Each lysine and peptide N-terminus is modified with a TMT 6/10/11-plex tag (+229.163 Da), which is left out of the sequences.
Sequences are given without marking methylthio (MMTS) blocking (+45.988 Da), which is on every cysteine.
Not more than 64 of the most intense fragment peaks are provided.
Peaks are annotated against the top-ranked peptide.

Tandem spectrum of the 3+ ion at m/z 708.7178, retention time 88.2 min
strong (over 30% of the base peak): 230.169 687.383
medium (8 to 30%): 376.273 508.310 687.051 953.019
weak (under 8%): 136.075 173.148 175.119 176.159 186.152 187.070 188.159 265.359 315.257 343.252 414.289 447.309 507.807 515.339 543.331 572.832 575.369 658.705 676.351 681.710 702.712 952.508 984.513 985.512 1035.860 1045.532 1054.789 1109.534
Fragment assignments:
y_1 +K 376.273
y_2 +A 447.309
y_3 +Q 575.369
y_7 1109.534
b_1 +L 343.252
b_2 +A 414.289
b_3 +E 543.331
b_5++ +KD 508.310
b_6++ +E 572.832
y_4-NH3 687.383
y_7-CH4SO 1045.532
a_1 315.257
a_3 515.339
precursor-H2O+++ 702.712
tag ion 230.169
Best candidate: LAEKDEEM[Oxidation]EQAK
Estimated probability: 99%
Modifications: oxidation on M8
Elemental formula: C82[13C]12H157N18[15N]3O31S
Precursor mass error: -3.4 ppm
Observed mass: 2123.132 Da
Residues whose order the peaks leave open: K4-D5, E7-E9

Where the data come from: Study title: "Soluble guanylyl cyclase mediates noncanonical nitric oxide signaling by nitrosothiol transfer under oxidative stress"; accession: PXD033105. Species in the dataset: Mus musculus and Rattus norvegicus. Proteins were cut into peptides with trypsin. The mass spectrometer was Q Exactive HF.